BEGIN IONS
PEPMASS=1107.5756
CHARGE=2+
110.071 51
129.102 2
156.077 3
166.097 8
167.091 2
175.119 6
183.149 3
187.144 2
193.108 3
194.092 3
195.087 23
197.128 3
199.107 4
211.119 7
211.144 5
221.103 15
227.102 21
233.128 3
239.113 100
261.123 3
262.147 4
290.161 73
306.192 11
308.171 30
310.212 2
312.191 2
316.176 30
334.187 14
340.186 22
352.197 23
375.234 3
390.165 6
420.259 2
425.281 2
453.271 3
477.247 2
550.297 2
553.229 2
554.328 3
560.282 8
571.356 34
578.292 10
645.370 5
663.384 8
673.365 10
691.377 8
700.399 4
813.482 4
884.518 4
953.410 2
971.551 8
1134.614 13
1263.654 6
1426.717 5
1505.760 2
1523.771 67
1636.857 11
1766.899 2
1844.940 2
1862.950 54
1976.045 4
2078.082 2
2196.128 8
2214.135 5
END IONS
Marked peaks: 175.119 -> y1 +R, 262.147 -> y2 +S, 375.234 -> y3 +I, 571.356 -> y5 +PV, 700.399 -> y6 +E, 813.482 -> y7 +L, 884.518 -> y8 +A, 971.551 -> y9 +S, 1134.614 -> y10 +Y, 1263.654 -> y11 +E, 1426.717 -> y12 +Y, 1523.771 -> y13 +P, 1636.857 -> y14 +L, 1862.950 -> y16 +PE, 1976.045 -> y17 +L, 239.113 -> b2 +HT, 352.197 -> b3 +L, 578.292 -> b5 +PE, 691.377 -> b6 +L, 554.328 -> y5-17, 1505.760 -> y13-18, 1844.940 -> y16-18, 221.103 -> b2-18, 334.187 -> b3-18, 560.282 -> b5-18, 673.365 -> b6-18, 211.119 -> a2, 550.297 -> a5, 663.384 -> a6, 2214.135 -> parent, 183.149 -> internal-LP-28, 197.128 -> internal-PV, 199.107 -> internal-PE-28, 211.144 -> internal-LP, 227.102 -> internal-PE, 233.128 -> internal-PY-28, 261.123 -> internal-PY, 310.212 -> internal-PVI, 312.191 -> internal-TLP, 340.186 -> internal-LPE, 390.165 -> internal-PYE, 453.271 -> internal-LPEL, 553.229 -> internal-PYEY, 110.071 -> immonium H
Interpretation: HTLPELPYEYSALEPVISR - 99%
Mods: none | Theoretical neutral mass: 2213.1368 Da | Explained intensity: 73% | Bonds covered: 15 of 18 | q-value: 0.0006

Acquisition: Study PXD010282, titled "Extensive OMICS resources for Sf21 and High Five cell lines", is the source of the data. Organisms in this study: Spodoptera frugiperda and Trichoplusia ni. Sample conditions: strain: Sf21; material: cells; extract: tryptic peptides, high pH reversed-phase prefractionated; method: MaxQuant Andromeda peak list, HCD FTMS. Digestion enzyme: trypsin. Multiply charged fragments may be listed at their singly charged m/z, since the data were charge-deconvoluted.